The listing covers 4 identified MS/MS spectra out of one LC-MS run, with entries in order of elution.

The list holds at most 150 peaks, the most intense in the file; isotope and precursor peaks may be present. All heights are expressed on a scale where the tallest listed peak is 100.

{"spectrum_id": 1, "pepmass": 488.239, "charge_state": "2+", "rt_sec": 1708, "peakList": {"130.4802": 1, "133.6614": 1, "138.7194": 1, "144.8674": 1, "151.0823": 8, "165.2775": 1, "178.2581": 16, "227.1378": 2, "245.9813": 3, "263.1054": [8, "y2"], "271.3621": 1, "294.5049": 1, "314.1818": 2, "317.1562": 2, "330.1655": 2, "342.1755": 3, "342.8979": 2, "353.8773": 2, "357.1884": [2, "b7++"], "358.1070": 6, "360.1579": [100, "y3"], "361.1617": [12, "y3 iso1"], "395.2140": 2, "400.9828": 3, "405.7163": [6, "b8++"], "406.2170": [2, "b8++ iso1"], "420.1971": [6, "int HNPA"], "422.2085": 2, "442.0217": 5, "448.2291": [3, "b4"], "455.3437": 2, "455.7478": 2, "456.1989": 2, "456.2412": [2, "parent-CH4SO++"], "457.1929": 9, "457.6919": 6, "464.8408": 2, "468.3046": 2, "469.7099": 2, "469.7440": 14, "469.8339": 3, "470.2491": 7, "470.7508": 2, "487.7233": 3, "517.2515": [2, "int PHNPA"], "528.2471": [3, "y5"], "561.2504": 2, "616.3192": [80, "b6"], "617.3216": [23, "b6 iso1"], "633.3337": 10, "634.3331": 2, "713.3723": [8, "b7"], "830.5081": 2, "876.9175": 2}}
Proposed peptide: VPHNPAPPM[Oxidation] - 0.99
Share of listed intensity explained: 65%
Cleavages seen: 4 of 8
Order not fixed by the main ion series: V1-N4, P5-A6

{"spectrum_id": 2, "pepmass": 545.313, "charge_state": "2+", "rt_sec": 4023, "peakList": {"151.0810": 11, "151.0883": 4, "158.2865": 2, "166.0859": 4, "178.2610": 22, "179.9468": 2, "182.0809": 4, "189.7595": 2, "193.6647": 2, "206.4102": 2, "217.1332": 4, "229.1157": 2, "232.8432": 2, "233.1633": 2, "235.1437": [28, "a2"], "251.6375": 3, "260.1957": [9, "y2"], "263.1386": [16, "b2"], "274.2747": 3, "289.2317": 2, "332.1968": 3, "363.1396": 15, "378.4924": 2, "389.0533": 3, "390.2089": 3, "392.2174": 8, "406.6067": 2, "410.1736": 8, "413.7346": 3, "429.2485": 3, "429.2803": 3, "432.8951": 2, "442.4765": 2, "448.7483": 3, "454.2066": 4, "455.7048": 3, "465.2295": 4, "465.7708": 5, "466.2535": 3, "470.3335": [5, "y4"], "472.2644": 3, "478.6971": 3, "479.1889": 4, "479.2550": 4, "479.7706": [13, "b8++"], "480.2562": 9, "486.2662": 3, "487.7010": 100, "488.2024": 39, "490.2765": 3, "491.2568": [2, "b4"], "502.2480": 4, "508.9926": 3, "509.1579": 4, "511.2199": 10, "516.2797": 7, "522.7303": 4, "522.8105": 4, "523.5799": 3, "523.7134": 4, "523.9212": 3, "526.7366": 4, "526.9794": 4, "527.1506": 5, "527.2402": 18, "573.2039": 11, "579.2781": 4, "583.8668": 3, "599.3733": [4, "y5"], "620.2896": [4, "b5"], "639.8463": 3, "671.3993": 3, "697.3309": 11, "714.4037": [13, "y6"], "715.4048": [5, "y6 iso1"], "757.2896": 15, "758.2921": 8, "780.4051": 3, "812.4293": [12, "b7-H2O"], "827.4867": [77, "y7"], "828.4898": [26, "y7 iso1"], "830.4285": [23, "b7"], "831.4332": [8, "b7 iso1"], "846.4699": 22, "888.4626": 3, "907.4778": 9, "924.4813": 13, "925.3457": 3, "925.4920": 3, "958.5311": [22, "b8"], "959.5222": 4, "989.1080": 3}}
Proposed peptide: VYLDEPIKI - 0.99
Share of listed intensity explained: 34%
Cleavages seen: 6 of 8
Order not fixed by the main ion series: V1-Y2, P6-I7

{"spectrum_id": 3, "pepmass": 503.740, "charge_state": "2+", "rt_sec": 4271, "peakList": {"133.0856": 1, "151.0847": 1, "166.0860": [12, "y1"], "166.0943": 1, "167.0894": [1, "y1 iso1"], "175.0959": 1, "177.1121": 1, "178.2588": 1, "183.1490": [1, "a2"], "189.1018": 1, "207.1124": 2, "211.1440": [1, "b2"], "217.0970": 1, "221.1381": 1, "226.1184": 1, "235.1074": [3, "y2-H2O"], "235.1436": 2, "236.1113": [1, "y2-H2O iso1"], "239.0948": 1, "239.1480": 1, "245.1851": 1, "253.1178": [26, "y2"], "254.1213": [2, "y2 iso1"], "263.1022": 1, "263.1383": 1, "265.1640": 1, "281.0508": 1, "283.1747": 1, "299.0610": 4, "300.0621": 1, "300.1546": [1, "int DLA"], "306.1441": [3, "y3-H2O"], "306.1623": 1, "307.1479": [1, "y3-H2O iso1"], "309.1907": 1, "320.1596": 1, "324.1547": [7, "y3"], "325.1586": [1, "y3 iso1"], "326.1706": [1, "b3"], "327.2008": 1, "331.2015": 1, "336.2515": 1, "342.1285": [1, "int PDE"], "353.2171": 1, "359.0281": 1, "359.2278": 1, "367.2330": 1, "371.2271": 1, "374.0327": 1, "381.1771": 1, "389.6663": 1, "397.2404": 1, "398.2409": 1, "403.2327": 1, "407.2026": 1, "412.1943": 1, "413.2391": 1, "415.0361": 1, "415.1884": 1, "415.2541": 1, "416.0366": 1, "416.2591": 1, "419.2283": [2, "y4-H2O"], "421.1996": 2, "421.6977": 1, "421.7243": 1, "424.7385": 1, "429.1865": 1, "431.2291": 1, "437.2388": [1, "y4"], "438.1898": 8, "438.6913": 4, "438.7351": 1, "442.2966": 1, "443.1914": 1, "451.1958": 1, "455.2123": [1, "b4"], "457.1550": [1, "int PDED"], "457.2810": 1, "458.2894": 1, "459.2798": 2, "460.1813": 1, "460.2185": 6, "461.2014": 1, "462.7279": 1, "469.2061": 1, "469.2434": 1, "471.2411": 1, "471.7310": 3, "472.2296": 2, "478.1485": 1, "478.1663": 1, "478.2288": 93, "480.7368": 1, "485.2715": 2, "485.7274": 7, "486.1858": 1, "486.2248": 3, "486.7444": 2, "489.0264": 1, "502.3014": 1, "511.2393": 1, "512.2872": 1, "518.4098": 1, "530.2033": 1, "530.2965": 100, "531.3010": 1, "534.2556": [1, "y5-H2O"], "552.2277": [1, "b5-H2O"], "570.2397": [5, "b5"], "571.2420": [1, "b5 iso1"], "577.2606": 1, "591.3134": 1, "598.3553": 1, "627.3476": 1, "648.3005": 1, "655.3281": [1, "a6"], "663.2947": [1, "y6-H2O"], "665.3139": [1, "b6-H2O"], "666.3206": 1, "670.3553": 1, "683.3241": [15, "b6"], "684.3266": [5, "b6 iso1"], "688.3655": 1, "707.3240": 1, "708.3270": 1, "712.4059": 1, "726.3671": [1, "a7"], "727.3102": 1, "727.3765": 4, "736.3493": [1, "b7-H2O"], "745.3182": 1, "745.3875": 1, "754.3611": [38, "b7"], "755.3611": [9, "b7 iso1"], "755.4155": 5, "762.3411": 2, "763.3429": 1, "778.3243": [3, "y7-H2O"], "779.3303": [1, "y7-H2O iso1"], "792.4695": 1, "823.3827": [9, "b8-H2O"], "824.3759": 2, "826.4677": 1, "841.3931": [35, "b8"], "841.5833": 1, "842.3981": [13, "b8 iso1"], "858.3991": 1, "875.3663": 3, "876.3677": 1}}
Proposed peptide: LPDEDLASF - 0.99
Share of listed intensity explained: 40%
Cleavages seen: 7 of 8
Order not fixed by the main ion series: L1-P2
Likely co-fragmented peptide: VYGPLPQSF, 2+, precursor 504.26. Ions: 263.1383 is b2, 320.1596 is b3, 381.1771 is y3, 478.2288 is y4, 530.2965 is b5, 591.3134 is y5, 627.3476 is b6, 688.3655 is y6, 745.3875 is y7

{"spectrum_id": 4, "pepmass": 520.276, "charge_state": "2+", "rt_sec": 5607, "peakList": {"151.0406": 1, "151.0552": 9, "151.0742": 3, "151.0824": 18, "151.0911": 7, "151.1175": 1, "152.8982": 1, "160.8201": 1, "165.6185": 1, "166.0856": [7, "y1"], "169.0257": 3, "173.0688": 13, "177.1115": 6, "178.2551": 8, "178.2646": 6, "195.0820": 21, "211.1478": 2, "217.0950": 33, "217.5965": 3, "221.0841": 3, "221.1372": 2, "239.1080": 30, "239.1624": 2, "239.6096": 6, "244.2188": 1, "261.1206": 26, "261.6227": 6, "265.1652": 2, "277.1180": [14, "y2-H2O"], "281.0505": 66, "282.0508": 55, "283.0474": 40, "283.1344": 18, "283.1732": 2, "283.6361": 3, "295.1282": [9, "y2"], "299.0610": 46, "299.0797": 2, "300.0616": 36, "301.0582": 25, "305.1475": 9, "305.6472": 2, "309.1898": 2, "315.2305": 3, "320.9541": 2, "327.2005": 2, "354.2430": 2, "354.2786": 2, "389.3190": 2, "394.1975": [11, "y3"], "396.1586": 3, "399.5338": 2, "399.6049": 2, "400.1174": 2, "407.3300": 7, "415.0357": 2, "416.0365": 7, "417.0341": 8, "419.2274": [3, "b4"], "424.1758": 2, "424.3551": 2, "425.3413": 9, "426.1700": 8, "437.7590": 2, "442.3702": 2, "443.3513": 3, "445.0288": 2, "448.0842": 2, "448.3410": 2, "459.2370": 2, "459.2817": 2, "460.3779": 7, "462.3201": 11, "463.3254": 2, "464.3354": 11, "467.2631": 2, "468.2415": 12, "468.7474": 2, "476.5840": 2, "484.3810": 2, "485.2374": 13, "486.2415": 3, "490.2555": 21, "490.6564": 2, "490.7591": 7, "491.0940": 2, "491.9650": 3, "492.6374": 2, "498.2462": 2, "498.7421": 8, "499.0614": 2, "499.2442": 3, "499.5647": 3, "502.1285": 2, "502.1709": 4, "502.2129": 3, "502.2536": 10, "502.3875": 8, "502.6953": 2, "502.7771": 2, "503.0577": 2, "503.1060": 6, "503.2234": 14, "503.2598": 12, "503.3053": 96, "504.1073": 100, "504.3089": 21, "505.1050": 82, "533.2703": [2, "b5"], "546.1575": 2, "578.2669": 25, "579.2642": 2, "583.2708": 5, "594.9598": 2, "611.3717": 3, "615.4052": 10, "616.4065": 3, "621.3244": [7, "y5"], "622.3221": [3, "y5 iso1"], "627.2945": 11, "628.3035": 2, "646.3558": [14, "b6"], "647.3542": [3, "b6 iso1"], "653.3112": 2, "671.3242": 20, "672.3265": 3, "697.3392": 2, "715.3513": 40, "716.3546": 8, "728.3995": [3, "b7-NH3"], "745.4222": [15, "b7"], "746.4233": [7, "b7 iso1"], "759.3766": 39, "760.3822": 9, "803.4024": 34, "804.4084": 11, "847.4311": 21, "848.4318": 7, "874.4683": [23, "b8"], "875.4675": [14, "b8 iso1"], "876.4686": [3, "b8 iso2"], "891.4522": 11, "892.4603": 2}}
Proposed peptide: SAFINLVEF - 0.90
Share of listed intensity explained: 9%
Cleavages seen: 5 of 8
Order not fixed by the main ion series: S1-I4

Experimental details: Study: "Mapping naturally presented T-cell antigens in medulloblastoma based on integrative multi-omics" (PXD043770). Sample origin: Homo sapiens. Experimental condition: material: brain tumor tissue; clinical group: medulloblastoma; extract: HLA class I immunoprecipitation (W6/32). These peptides were analyzed without prior protease digestion. Mass spectrometer: Orbitrap Fusion Lumos. Fragmentation method: CID.